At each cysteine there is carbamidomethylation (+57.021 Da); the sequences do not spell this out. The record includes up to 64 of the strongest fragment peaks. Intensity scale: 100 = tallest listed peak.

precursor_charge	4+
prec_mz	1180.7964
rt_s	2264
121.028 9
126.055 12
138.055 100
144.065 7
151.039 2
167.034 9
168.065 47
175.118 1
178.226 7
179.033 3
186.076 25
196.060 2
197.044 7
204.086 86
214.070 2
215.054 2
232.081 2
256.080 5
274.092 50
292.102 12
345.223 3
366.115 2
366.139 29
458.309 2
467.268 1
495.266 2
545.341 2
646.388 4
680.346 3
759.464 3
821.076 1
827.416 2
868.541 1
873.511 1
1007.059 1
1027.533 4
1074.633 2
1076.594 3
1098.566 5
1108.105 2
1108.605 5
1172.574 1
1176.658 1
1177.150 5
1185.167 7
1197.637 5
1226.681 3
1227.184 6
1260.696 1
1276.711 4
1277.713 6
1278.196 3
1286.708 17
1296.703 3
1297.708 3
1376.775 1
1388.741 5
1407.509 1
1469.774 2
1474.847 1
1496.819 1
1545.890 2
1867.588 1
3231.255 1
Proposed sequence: TKQHGQFSLAVVSLNITSLGLR plus an N-glycan near 2351 Da; its composition is open, probable, 90%
Peak labels: 138.055 ox HexNAc fragment, 204.086 ox HexNAc, 168.065 ox HexNAc-2H2O, 366.139 ox HexHexNAc, 186.076 ox HexNAc-H2O, 1286.708 Y1^2+, 1185.167 Y0^2+, 144.065 ox HexNAc fragment, 1197.637 b11, 1098.566 b10, 646.388 y6, 1027.533 b9, 345.223 y3, 1297.708 b12 M+1, 1296.703 b12, 680.346 b6, 759.464 y7, 495.266 b4, 827.416 b7, 458.309 y4, 545.341 y5, 175.118 y1, 1496.819 b14, 873.511 y8

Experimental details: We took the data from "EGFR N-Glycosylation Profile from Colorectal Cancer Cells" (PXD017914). The sample material stems from Homo sapiens. Sample details: material: EGFR immunoprecipitate from colorectal cancer cells (in-gel digest); extract: EGFR immunoprecipitation, ~170 kDa gel band. The proteins underwent trypsin digestion. MS/MS on Orbitrap Fusion, fragmentation by HCD.